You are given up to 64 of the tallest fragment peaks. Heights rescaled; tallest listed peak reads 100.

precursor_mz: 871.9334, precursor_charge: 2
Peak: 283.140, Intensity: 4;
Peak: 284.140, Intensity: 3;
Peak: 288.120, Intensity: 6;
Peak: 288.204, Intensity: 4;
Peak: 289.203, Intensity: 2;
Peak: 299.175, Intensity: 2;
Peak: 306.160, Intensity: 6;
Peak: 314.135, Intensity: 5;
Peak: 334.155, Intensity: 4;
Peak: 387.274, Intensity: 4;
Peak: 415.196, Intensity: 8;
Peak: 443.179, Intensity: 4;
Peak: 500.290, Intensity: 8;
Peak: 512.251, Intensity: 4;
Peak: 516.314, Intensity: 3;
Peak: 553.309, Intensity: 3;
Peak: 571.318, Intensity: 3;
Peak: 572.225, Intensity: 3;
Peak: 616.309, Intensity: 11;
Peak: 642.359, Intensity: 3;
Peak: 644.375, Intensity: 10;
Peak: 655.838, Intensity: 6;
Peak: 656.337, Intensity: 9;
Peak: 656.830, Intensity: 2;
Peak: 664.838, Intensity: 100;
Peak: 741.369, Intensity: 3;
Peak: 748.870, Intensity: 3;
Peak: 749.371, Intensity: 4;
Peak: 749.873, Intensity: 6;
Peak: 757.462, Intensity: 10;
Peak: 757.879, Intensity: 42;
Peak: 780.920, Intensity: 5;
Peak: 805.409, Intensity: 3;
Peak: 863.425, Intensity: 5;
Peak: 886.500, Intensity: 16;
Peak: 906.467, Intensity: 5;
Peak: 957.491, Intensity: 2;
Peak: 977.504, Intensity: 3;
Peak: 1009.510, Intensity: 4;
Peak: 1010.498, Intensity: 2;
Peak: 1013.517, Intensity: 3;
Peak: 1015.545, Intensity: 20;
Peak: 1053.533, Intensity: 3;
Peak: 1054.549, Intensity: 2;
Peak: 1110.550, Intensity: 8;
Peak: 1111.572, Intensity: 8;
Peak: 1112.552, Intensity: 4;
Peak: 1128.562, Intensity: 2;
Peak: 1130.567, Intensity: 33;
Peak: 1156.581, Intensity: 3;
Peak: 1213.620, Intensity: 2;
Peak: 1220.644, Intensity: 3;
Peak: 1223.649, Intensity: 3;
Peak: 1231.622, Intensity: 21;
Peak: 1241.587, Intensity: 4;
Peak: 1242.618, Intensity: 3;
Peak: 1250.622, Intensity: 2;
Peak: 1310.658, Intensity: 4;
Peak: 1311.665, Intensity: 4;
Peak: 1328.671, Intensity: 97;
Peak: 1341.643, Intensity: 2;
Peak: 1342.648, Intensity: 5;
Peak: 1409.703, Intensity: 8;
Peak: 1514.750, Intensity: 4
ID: FWGELGFTYAAPNAAK (highly likely, 90%)
Modifications: none
Formula: C84H115N19O22
Calculated mass: 1741.8464 Da
Intensity explained: 10%
Bond coverage: 9 of 15
Residues the ladder does not order: F1-W2, G3-E4, P12-K16
Annotated peaks: a2 306.160; b2 334.155; y5 500.290; y6 571.318; y7 642.359; y8 805.409; prec-NH3++ 863.425; y9 906.467; y10 1053.533; y11 1110.550; y12 1223.649; y14 1409.703

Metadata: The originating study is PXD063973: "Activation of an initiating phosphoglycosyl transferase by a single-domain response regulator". The sample comes from Myxococcus xanthus DK 1622. Recorded for this sample: strain: DK1622 background; material: cells. The digestion used trypsin. Peptides were fragmented with HCD and the spectra were recorded on Orbitrap Exploris 480.